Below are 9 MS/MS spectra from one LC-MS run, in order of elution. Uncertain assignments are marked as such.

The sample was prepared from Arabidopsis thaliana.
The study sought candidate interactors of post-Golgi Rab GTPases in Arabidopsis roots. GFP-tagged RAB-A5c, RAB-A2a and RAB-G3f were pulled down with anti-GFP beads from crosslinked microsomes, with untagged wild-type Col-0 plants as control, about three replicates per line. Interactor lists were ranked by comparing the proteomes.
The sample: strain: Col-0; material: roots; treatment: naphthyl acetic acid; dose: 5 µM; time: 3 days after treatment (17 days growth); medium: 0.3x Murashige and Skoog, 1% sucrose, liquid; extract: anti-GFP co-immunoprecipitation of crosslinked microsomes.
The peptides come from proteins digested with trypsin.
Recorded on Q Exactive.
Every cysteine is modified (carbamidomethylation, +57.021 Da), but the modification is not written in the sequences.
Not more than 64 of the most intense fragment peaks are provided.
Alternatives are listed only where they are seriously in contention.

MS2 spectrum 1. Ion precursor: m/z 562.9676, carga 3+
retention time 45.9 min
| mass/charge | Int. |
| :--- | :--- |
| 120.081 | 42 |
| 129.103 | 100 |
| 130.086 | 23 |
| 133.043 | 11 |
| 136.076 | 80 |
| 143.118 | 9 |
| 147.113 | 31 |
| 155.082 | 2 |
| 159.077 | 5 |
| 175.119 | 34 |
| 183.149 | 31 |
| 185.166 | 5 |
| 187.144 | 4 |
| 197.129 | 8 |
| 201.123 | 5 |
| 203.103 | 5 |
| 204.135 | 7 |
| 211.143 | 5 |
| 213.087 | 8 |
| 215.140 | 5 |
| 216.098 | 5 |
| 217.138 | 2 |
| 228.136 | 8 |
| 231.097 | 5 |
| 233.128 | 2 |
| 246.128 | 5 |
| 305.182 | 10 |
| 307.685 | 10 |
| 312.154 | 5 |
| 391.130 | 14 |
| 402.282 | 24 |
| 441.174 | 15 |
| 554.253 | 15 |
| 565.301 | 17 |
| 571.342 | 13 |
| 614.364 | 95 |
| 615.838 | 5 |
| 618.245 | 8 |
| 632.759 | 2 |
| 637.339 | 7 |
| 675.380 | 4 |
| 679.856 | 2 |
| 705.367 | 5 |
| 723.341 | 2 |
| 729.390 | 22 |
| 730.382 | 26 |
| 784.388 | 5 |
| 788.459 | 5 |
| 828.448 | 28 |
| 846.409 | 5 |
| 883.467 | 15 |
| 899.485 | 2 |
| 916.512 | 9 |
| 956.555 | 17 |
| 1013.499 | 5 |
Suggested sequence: GGITECLKVDPDKVR (0.99)
Matched intensity: 32% | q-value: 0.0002 | Order taken from the database: G1-I3, E5-L7, K8-V9, P11-D12, K13-V14
Peak annotations: 133.043: C(cam) immonium, 175.119: y_1+, 228.136: b_3+, 307.685: y_5++, 312.154: internal VDP, 391.130: internal TEC, 402.282: y_3+, 614.364: y_5+, 679.856: y_11++, 729.390: y_6+, 730.382: y_12++, 956.555: y_8+

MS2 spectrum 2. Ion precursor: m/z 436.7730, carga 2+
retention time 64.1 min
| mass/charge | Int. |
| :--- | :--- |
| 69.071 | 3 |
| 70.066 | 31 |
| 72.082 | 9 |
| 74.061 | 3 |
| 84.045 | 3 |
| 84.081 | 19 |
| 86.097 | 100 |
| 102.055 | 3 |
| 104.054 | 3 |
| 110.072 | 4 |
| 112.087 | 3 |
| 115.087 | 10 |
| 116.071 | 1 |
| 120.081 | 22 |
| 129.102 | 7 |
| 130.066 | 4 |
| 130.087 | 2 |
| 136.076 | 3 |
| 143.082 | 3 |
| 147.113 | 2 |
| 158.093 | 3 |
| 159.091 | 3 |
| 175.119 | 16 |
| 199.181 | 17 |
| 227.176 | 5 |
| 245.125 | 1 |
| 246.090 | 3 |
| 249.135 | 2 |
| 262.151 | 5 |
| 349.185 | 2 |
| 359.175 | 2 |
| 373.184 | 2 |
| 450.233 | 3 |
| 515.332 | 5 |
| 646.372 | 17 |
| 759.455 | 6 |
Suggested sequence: ILMNLLR (0.90); or IIQVLMR (0.05)
Matched intensity: 55% | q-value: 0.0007 | Order taken from the database: N4-L6
Peak annotations, assuming the first: 86.097: L/I immonium, 104.054: M immonium, 112.087: R-NH3 immonium, 158.093: y_1-NH3+, 175.119: y_1+, 199.181: a_2+, 227.176: b_2+, 246.090: internal MN, 359.175: internal LMN, 515.332: y_4+, 646.372: y_5+, 759.455: y_6+

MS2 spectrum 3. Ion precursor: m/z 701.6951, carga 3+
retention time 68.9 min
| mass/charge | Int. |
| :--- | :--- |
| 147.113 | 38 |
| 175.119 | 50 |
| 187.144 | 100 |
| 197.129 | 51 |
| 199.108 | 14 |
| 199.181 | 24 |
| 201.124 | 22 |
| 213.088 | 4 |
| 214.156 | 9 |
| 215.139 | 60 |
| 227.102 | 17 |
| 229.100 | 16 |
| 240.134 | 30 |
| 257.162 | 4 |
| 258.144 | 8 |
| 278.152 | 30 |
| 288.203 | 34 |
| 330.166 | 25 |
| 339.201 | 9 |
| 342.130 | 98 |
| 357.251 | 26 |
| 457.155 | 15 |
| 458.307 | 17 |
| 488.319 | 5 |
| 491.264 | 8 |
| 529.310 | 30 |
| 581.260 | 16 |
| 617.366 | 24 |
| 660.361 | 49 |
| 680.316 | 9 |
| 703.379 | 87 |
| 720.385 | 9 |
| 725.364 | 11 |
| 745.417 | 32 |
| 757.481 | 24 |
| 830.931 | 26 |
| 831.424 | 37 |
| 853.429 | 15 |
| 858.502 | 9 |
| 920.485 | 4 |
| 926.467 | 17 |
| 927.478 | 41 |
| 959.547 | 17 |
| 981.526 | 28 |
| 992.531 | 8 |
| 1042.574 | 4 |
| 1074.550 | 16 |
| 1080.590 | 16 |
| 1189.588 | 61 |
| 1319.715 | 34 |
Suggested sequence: ITLDPEDPAAVKQYANVMK (0.99)
Matched intensity: 49% | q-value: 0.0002 | Order taken from the database: I1-T2, L3-D4, P5-D7, P8-A10, Y14-A15, N16-V17
Peak annotations: 147.113: y_1+, 187.144: a_2+, 197.129: b_2-H2O+, 215.139: b_2+, 240.134: internal PAA, 278.152: y_2+, 330.166: internal TLD, 339.201: internal PAAV, 342.130: internal DPE, 457.155: internal DPED, 491.264: y_4+, 581.260: internal PEDPAA, 660.361: y_12++, 725.364: y_6+, 830.931: y_15++, 853.429: y_7+, 981.526: y_8+, 1080.590: y_9+, 1319.715: y_12+

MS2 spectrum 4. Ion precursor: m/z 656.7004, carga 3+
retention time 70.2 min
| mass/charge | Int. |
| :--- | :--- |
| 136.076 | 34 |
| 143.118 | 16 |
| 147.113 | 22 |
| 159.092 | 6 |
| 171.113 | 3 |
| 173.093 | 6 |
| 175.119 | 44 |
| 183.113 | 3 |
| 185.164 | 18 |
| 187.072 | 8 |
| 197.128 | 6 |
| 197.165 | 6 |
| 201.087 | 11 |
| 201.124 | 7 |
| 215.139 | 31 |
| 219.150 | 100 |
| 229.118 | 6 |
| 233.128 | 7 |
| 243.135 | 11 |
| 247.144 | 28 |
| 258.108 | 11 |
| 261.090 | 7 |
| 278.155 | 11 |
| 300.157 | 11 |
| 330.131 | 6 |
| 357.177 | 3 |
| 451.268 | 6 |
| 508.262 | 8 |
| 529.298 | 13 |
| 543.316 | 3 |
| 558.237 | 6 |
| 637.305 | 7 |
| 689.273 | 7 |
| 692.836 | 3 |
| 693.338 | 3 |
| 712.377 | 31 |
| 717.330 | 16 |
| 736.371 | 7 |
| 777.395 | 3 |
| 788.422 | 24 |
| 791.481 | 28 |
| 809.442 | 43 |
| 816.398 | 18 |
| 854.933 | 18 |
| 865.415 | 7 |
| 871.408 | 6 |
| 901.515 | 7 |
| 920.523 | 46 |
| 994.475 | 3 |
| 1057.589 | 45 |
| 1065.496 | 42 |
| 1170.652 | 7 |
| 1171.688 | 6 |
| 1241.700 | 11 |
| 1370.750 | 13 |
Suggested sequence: KLEGAVEAIHENILYLR (0.50); or KLEGAVEAIHENLIYLR (0.50)
Peak annotations, assuming the first: 136.076: Y immonium, 175.119: y_1+, 258.108: internal EGA, 300.157: internal LEG, 357.177: internal ENI, 451.268: y_3+, 529.298: y_8++, 791.481: y_6+, 920.523: y_7+, 1057.589: y_8+, 1170.652: y_9+, 1241.700: y_10+, 1370.750: y_11+

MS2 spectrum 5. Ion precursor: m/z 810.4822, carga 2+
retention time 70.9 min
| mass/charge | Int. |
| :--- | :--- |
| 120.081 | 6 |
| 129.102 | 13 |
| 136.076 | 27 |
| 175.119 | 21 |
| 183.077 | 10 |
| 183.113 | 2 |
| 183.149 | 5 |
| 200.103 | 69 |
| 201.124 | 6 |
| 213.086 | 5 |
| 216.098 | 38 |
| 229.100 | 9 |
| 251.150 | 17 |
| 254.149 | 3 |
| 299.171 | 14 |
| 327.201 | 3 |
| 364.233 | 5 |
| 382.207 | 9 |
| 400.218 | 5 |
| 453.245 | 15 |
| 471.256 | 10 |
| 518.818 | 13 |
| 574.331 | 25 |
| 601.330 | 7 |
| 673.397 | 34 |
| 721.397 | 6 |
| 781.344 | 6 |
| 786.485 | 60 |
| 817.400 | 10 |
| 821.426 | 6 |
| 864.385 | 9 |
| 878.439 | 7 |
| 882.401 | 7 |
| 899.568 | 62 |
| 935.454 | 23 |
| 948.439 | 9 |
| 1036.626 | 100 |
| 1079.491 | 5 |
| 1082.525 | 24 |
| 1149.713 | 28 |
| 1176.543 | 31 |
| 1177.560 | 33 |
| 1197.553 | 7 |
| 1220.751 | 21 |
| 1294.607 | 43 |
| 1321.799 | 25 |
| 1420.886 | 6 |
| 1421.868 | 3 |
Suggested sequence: AQVTAIHLIVGTLQR (0.99)
Matched intensity: 62% | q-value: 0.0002 | Order taken from the database: A1-Q2, G11-Q14
Peak annotations: 175.119: y_1+, 183.077: b_2-NH3+, 183.113: internal VT-H2O, 200.103: b_2+, 201.124: internal VT, 251.150: internal IH, 299.171: b_3+, 364.233: internal IHL, 382.207: b_4-H2O+, 400.218: b_4+, 453.245: b_5-H2O+, 471.256: b_5+, 518.818: y_9++, 574.331: y_5+, 673.397: y_6+, 721.397: b_7+, 786.485: y_7+, 899.568: y_8+, 1036.626: y_9+, 1149.713: y_10+, 1220.751: y_11+, 1321.799: y_12+

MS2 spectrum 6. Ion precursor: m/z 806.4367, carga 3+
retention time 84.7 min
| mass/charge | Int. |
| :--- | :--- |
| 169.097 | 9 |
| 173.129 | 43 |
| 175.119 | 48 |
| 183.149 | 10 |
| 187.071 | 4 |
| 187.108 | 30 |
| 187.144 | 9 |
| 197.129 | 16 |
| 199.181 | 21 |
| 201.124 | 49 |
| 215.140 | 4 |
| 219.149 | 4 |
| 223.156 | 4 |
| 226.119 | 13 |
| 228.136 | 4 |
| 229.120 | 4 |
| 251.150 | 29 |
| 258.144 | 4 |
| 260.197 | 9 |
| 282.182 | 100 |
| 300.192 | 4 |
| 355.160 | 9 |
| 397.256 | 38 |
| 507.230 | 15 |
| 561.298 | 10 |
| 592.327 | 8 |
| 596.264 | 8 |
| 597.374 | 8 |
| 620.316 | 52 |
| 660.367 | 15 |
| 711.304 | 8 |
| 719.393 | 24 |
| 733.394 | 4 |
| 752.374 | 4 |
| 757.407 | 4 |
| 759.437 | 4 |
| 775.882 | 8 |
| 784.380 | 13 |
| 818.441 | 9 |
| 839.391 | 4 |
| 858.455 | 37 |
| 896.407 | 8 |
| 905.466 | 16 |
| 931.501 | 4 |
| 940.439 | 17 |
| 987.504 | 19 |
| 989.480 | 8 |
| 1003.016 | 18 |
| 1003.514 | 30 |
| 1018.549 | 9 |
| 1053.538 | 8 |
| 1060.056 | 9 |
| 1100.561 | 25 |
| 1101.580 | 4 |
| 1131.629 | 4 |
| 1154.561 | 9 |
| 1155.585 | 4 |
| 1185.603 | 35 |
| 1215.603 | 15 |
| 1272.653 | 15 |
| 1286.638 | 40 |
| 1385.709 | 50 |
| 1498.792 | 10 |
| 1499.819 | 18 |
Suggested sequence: VSLISGPQHLVADLETCSLHLK (0.99)
Matched intensity: 43% | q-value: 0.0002 | Order taken from the database: V1-S2, S5-Q8, S18-L19, L21-K22
Peak annotations: 169.097: b_2-H2O+, 187.108: b_2+, 258.144: internal ISG, 260.197: y_2+, 282.182: b_3-H2O+, 300.192: b_3+, 397.256: y_3+, 597.374: y_5+, 757.407: y_6+, 818.441: y_14++, 858.455: y_7+, 987.504: y_8+, 1003.016: y_18++, 1003.514: y_18++ 13C, 1100.561: y_9+, 1215.603: y_10+, 1286.638: y_11+, 1385.709: y_12+, 1498.792: y_13+

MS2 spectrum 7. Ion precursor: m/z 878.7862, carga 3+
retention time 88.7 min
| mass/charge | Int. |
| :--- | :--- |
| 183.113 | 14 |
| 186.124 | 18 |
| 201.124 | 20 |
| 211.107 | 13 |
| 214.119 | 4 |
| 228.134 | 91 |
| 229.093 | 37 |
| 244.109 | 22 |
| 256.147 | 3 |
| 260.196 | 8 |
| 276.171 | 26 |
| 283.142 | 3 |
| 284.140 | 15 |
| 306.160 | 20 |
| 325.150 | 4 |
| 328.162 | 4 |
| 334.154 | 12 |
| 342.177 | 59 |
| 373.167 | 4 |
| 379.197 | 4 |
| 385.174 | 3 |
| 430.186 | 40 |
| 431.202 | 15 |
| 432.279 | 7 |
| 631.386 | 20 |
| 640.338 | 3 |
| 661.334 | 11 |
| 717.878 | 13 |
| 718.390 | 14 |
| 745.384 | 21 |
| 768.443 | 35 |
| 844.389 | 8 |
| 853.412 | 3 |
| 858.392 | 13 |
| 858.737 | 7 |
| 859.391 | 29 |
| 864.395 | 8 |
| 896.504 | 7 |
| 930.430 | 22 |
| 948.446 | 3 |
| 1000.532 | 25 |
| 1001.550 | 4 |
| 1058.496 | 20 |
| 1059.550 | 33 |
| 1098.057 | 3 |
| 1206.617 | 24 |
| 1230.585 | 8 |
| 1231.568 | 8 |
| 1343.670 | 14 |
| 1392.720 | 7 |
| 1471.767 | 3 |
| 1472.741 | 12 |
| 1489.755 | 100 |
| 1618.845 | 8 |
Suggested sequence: INNVGWWFKPWFYQHAQTALK (0.99)
Matched intensity: 73% | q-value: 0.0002 | Order taken from the database: I1-N2, V4-K9, A16-Q17, T18-A19, L20-K21
Peak annotations: 186.124: internal NV-CO, 211.107: b_2-NH3+, 214.119: internal NV, 228.134: b_2+, 229.093: internal NN, 244.109: internal GW, 256.147: internal PW-CO, 260.196: y_2+, 276.171: internal FK, 284.140: internal PW, 306.160: internal WF-CO, 325.150: b_3-NH3+, 328.162: internal NNV, 334.154: internal WF, 342.177: b_3+, 373.167: internal WW, 430.186: internal GWW, 432.279: y_4+, 631.386: y_6+, 745.384: y_12++, 768.443: y_7+, 853.412: b_7-NH3+, 859.391: internal PWFYQH, 896.504: y_8+, 1059.550: y_9+, 1206.617: y_10+, 1392.720: y_11+, 1471.767: y_12-H2O+, 1472.741: y_12-NH3+, 1489.755: y_12+

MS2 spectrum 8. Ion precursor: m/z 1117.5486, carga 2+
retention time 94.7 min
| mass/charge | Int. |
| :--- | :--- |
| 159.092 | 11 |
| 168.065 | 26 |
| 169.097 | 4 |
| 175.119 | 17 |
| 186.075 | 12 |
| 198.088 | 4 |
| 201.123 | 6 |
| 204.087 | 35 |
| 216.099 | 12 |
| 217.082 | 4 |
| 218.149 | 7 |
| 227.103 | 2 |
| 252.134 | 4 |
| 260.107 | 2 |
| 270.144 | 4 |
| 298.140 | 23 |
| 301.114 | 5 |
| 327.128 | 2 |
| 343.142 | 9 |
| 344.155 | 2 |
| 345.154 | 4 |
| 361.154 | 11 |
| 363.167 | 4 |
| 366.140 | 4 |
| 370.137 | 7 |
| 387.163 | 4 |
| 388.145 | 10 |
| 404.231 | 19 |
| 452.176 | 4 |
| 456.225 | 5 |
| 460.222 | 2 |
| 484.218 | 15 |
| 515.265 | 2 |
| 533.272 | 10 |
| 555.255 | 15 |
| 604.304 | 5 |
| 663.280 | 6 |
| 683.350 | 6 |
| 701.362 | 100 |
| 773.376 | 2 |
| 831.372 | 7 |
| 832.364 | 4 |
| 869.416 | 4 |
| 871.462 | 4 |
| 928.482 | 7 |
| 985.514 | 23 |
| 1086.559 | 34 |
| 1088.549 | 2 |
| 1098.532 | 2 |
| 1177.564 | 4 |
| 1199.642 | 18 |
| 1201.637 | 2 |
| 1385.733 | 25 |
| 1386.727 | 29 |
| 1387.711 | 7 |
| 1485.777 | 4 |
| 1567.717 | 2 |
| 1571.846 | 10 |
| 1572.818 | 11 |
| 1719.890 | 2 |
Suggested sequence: GDQSQFSVWLTGGGLPAEWAK (0.99)
Matched intensity: 69% | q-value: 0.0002 | Order taken from the database: G1-Q3, Q5-F6, S7-V8, G14-L15, A20-K21
Peak annotations: 159.092: W immonium, 169.097: internal PA, 198.088: internal QS-H2O, 201.123: y_2-NH3+, 216.099: internal QS, 218.149: y_2+, 298.140: internal PAE, 301.114: b_3+, 344.155: internal QSQ, 345.154: internal SQF-H2O, 363.167: internal SQF, 370.137: b_4-H2O+, 388.145: b_4+, 404.231: y_3+, 484.218: internal PAEW, 515.265: y_4-H2O+, 533.272: y_4+, 555.255: internal PAEWA, 604.304: y_5+, 663.280: b_6+, 683.350: y_6-H2O+, 701.362: y_6+, 831.372: b_8-H2O+, 871.462: y_8+, 928.482: y_9+, 985.514: y_10+, 1086.559: y_11+, 1199.642: y_12+, 1385.733: y_13+, 1386.727: y_13+ 13C, 1571.846: y_15+

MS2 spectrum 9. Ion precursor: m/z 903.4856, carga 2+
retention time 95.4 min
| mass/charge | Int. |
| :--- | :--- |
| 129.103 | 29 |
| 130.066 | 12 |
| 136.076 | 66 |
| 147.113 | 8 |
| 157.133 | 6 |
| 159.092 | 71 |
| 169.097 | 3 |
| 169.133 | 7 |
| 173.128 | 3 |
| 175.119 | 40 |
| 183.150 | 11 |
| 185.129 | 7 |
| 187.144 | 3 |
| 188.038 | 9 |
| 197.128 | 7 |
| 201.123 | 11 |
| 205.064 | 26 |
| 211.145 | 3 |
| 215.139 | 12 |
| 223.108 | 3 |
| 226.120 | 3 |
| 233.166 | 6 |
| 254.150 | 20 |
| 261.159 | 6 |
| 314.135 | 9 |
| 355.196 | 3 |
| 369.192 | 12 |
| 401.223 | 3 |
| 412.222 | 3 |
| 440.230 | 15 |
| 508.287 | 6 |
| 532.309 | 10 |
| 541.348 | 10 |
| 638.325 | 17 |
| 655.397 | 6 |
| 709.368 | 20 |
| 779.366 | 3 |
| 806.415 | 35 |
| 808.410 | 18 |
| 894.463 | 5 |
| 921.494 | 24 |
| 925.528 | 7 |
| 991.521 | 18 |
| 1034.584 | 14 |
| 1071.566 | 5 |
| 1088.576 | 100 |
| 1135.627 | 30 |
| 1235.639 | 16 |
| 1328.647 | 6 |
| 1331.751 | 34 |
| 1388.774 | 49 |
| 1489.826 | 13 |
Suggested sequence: ALWSLFPPNTFSQGLK (0.90)
Matched intensity: 33% | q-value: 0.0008 | Order taken from the database: A1-L2, W3-L5, N9-F11, S12-L15
Peak annotations: 129.103: y_1-H2O+, 147.113: y_1+, 157.133: a_2+, 159.092: W immonium, 185.129: b_2+, 440.230: b_4-H2O+, 532.309: y_5+, 894.463: y_8+, 991.521: y_9+, 1088.576: y_10+, 1235.639: y_11+